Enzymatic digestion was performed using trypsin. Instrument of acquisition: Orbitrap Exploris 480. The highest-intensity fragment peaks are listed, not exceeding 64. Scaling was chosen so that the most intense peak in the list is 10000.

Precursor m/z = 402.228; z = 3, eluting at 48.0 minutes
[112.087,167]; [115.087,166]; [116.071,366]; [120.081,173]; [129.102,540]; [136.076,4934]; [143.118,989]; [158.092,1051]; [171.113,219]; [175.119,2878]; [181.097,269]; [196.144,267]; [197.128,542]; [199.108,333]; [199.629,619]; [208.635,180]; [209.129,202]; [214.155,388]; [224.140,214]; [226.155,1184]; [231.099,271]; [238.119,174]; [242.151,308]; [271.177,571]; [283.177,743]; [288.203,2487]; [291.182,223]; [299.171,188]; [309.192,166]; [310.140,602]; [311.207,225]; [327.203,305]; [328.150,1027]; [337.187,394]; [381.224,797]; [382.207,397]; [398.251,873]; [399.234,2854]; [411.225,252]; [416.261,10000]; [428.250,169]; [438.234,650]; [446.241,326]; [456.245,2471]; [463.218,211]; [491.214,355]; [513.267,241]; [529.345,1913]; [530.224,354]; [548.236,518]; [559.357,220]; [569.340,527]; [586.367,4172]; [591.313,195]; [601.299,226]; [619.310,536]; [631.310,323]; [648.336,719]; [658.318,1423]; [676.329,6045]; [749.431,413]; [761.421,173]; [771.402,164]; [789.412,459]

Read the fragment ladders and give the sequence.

The precursor has m/z 402.228 and charge 3+, which gives a neutral mass of 1203.662 Da.

Take water plus a proton (19.018) as the start and read the y series from the C-terminus:
y1 175.119: +156.101 = R
y2 288.203: +113.084 = L/I
y3 416.261: +128.058 = Q
y4 529.345: +113.084 = L/I
y5 586.367: +57.022 = G
y6 749.431: +163.064 = Y
From the last y ion up to MH+: 455.24 = a gap, not read here

b ladder (N-terminus first), start = proton (1.007):
b2 226.155: +225.148 = perhaps K + P (order unknown)
b3 327.203: +101.048 = T
b4 456.245: +129.042 = E
b5 619.310: +163.065 = Y
b6 676.329: +57.019 = G
b7 789.412: +113.083 = L/I
Last b ion to MH+ minus water: 397.25 = a gap, not read here

The steps fix <gap 225.148>TEYGLQLR, where a mass stands for residues that they leave open. Mass does not tell L from I, so L stands for either.

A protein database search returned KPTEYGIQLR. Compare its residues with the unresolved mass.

- KP: calculated 225.148, observed 225.148
Its calculated mass is 1203.661 Da, and the precursor gives 1203.662.

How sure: firm
Annotation:
112.087 R-NH3 immonium
136.076 Y immonium
143.118 internal-GI-CO
158.092 y1-NH3
171.113 internal-GI
175.119 y1
181.097 internal-PT-H2O
199.108 internal-PT
208.635 y3++
209.129 b2-NH3
214.155 internal-IQ-CO
226.155 b2
231.099 internal-TE
242.151 internal-IQ
271.177 y2-NH3
288.203 y2
299.171 internal-GIQ
309.192 b3-H2O
310.140 internal-PTE-H2O
327.203 b3
328.150 internal-PTE
398.251 y3-H2O
399.234 y3-NH3
416.261 y3
428.250 a4
438.234 b4-H2O
456.245 b4
463.218 internal-EYGI
491.214 internal-PTEY
529.345 y4
548.236 internal-PTEYG
569.340 y5-NH3
586.367 y5
591.313 a5
601.299 b5-H2O
619.310 b5
648.336 a6
658.318 b6-H2O
676.329 b6
749.431 y6
761.421 a7
771.402 b7-H2O
789.412 b7